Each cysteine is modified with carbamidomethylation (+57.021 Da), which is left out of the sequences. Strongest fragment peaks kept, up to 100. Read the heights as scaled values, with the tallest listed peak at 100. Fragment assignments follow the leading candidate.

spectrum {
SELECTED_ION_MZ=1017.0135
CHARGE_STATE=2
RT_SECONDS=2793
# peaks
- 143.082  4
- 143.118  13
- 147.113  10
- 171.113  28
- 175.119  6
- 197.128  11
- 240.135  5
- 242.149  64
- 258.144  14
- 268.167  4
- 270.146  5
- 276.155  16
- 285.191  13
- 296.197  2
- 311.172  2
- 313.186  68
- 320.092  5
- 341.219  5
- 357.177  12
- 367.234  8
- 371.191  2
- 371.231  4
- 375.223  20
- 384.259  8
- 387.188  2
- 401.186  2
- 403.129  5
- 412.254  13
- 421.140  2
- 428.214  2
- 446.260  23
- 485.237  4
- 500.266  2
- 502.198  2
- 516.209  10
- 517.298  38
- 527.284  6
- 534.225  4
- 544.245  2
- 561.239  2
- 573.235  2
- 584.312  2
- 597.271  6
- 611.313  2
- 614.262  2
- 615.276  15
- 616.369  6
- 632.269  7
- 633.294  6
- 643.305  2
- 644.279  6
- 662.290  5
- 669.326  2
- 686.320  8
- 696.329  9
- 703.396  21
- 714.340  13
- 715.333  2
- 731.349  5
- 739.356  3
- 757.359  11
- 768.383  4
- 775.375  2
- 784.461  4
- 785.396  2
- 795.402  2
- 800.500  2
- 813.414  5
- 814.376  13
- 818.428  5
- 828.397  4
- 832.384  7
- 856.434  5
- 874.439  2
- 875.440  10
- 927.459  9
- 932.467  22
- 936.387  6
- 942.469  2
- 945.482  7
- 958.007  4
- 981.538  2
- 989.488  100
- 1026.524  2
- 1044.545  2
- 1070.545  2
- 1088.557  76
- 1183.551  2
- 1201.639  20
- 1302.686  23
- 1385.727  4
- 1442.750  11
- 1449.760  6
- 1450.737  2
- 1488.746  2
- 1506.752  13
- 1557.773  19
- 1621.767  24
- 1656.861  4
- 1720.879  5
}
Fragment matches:
- 147.113: y_1
- 276.155: y_2
- 375.223: y_3
- 446.260: y_4
- 517.298: y_5
- 616.369: y_6
- 703.396: y_7
- 818.428: y_8
- 875.440: y_9
- 932.467: y_10
- 989.488: y_11
- 1088.557: y_12
- 1201.639: y_13
- 1302.686: y_14
- 1506.752: y_16
- 1621.767: y_17
- 171.113: b_2
- 242.149: b_3
- 313.186: b_4
- 412.254: b_5
- 527.284: b_6
- 832.384: b_9
- 1044.545: b_11
- 258.144: y_2-H2O
- 500.266: y_5-NH3
- 1070.545: y_12-H2O
- 1385.727: y_15-CH4SO
- 1442.750: y_16-CH4SO
- 1488.746: y_16-H2O
- 1557.773: y_17-CH4SO
- 768.383: b_9-CH4SO
- 814.376: b_9-H2O
- 927.459: b_10-H2O
- 1026.524: b_11-H2O
- 143.118: a_2
- 285.191: a_4
- 384.259: a_5
- 143.082: internal AA
- 320.092: internal DGM[+15.9949]
- 341.219: internal VAAV
- 357.177: internal AAVD
- 371.191: internal AAVE
- 371.231: internal TIVG
- 421.140: internal DGM[+15.9949]T
Peptide matches:
1) AVAAVDGM[+15.9949]TIVGGGDSVAAVEK [firm, 99%]
Modifications: oxidation on M8 | Elemental formula: C85H145N23O32S | Share of listed intensity explained: 75% | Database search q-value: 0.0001 | Precursor neutral mass: 2032.012 Da | Order taken from the database: A1-V2, G7-M8

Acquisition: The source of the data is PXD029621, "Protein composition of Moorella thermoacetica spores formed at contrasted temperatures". Material from Moorella thermoacetica ATCC 39073 was analysed. Proteins were cut into peptides with trypsin. Acquisition details: instrument Exactive Plus, fragmentation HCD.